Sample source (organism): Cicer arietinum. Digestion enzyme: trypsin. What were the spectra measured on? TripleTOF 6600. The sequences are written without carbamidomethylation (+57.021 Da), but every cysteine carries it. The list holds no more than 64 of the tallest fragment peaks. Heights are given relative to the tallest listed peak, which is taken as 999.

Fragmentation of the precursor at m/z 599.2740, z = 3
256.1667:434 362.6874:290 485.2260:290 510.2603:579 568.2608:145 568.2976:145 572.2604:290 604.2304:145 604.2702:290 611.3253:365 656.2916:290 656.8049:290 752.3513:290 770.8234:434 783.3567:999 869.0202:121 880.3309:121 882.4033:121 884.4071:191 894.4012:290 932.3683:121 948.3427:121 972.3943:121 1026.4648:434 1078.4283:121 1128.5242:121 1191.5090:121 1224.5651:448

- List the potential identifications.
  VGVNDSPTNEGDTPHEK (confidence 99%)

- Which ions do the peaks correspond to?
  {"783.3567": "y(7)", "510.2603": "y(4)", "1224.5651": "y(11)", "256.1667": "b(3)", "770.8234": "y(14)^2", "1026.4648": "y(9)", "611.3253": "y(5)", "485.2260": "b(5)", "572.2604": "b(6)", "604.2702": "y(11)-NH3^2", "656.2916": "y(12)^2", "752.3513": "b(8)-H2O", "894.4012": "y(8)-H2O", "884.4071": "b(9)"}

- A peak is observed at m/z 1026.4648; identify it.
  You are looking at y(9) at m/z 1026.4648, which corresponds to the last 9 residues (NEGDTPHEK), charge 1+.